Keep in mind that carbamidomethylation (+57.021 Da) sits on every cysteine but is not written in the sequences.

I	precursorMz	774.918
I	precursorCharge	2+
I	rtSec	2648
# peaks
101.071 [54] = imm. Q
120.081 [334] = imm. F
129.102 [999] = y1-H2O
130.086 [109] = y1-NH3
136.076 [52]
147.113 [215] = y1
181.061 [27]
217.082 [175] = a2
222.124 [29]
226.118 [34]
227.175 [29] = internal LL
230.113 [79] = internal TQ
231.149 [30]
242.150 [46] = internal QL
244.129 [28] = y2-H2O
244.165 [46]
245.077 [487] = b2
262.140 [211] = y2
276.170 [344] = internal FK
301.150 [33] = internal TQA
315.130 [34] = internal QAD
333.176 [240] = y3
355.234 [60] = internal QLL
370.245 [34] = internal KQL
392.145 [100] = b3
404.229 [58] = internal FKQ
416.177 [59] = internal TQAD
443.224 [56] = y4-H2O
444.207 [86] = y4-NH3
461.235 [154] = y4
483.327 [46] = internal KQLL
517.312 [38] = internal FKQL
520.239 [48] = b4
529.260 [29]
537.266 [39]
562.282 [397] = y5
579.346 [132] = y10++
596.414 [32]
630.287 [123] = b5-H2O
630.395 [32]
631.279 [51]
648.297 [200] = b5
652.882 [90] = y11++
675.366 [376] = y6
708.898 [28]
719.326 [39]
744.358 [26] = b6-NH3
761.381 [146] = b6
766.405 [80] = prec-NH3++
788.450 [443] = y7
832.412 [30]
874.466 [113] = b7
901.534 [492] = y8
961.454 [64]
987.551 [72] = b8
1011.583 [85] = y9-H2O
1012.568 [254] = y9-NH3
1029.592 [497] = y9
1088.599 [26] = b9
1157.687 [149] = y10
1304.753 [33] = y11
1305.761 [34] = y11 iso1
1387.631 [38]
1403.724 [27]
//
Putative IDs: {"DEFKQLLLTQADK": "99%"}
Modified residues: none
Monoisotopic mass: 1547.8195 Da
Bonds covered: 11 of 12
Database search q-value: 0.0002
Protein match: Myosin regulatory light chain 2, atrial isoform (MYL7, Q01449)
Protein positions: 125-137
Protein's organism: Homo sapiens
Neutral mass: 1547.821 Da

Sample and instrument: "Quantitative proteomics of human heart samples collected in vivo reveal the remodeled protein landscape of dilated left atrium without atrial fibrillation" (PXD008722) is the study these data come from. The sample derives from Homo sapiens. The sample: material: right atrium biopsy; clinical group: mitral valve regurgitation; fraction: 1. The digestion used trypsin. Spectra were acquired by HCD fragmentation; the instrument was Q Exactive.